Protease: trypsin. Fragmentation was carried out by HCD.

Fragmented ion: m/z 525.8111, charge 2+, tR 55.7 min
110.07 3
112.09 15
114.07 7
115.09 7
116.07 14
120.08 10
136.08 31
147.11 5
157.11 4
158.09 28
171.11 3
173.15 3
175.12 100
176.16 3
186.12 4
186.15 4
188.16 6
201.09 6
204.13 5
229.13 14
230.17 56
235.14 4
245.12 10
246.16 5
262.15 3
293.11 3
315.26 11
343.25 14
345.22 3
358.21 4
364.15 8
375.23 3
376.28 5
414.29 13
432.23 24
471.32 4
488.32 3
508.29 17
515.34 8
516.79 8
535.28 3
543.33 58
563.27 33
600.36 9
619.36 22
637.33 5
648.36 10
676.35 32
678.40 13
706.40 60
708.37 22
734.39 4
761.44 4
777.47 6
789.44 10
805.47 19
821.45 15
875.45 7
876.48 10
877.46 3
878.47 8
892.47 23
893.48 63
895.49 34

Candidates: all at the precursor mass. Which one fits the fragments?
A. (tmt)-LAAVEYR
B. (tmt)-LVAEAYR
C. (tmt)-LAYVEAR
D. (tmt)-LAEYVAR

(tmt)-LAEYVAR, labeled D.

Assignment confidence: 99%
Fragment annotation:
- immonium R-NH3, 112.09
- immonium Y, 136.08
- y1-H2O, 157.11
- y1-NH3, 158.09
- internal VA, 171.11
- y1, 175.12
- internal AE, 201.09
- y2-NH3, 229.13
- intact tag, 230.17
- y2, 246.16
- internal EY, 293.11
- a1, 315.26
- b1, 343.25
- y3, 345.22
- internal AEY, 364.15
- b2, 414.29
- y4, 508.29
- a3, 515.34
- b3, 543.33
- y5, 637.33
- a4, 678.40
- b4, 706.40
- y6, 708.37
- a5, 777.47
- b5, 805.47